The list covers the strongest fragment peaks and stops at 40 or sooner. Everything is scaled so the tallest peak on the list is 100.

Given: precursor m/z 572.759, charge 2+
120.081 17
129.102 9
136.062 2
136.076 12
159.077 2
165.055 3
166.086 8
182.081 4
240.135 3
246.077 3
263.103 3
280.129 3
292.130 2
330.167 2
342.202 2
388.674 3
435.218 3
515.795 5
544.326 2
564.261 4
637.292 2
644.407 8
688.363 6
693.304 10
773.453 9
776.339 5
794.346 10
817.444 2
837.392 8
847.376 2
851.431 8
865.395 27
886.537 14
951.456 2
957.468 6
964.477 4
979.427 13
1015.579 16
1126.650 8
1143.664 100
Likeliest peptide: RFMEETANF - confident, 99%
Modifications: none
Theoretical neutral mass: 1143.5019 Da
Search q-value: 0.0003
Protein match: Serine/threonine-protein kinase ATR (ATR, Q13535)
Location: 2008-2016
Species: Homo sapiens
Observed mass: 1143.503 Da
Stretches of unproven order: R1-M3
Ion assignments: {"166.086": "y1", "280.129": "y2", "435.218": "b3", "564.261": "b4", "693.304": "b5", "794.346": "b6", "865.395": "b7", "979.427": "b8", "263.103": "y2-NH3", "776.339": "b6-H2O", "388.674": "b6-H2O^2", "847.376": "b7-H2O", "837.392": "a7", "120.081": "immonium F"}

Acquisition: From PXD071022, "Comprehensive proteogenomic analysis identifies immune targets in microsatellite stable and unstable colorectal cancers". The sample was taken from Homo sapiens. Recorded for this sample: material: primary tumor tissue (large intestine); clinical group: colorectal adenocarcinoma; extract: HLA class I peptides (W6/32 immunoprecipitation). No enzymatic digestion preceded the measurement of these peptides. Tandem mass spectra were obtained on Orbitrap Ascend.